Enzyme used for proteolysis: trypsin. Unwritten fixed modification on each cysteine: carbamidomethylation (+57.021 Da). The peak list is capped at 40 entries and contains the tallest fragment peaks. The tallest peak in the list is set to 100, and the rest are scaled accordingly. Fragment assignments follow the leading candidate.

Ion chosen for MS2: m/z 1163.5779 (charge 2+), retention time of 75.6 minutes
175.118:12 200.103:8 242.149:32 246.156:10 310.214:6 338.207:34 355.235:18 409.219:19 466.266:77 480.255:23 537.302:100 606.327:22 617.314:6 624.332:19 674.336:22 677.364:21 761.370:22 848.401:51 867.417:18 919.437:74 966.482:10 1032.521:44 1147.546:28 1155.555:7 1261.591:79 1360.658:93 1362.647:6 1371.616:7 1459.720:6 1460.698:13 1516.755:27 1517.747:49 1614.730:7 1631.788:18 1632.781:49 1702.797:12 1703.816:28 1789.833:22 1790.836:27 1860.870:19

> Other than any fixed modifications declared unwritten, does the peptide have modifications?
Yes, report cyclisation to pyroglutamate on the N-terminus.

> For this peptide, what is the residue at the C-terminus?
The residue is arginine (R).

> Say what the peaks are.
175.118 [y1 +R]; 246.156 [y2 +A]; 409.219 [y3 +Y]; 480.255 [y4 +A]; 617.314 [y5 +H]; 674.336 [y6 +G]; 761.370 [y7 +S]; 848.401 [y8 +S]; 919.437 [y9 +A]; 1032.521 [y10 +I]; 1147.546 [y11 +D]; 1261.591 [y12 +N]; 1360.658 [y13 +V]; 1459.720 [y14 +V]; 1516.755 [y15 +G]; 1631.788 [y16 +D]; 1702.797 [y17 +A]; 1789.833 [y18 +S]; 1860.870 [y19 +A]; 338.207 [b3 +[Gln->pyro-Glu]-QLL]; 466.266 [b4 +Q]; 537.302 [b5 +A]; 624.332 [b6 +S]; 867.417 [b9 +ADG]; 966.482 [b10 +V]; 1614.730 [y16-NH3]; 606.327 [b6-H2O]; 677.364 [b7-H2O]; 310.214 [a3]; 200.103 [internal-QA]; 242.149 [internal-LQ]; 355.235 [internal-LLQ]; 1517.747 [y15 iso1]; 1790.836 [y18 iso1]

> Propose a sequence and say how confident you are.
#1 [Gln->pyro-Glu]-QLLQASADGVVNDIASSGHAYAR (0.99)

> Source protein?
Presequence protease, mitochondrial (SMACR_03968, A0A8S9A362), residues 696 to 718.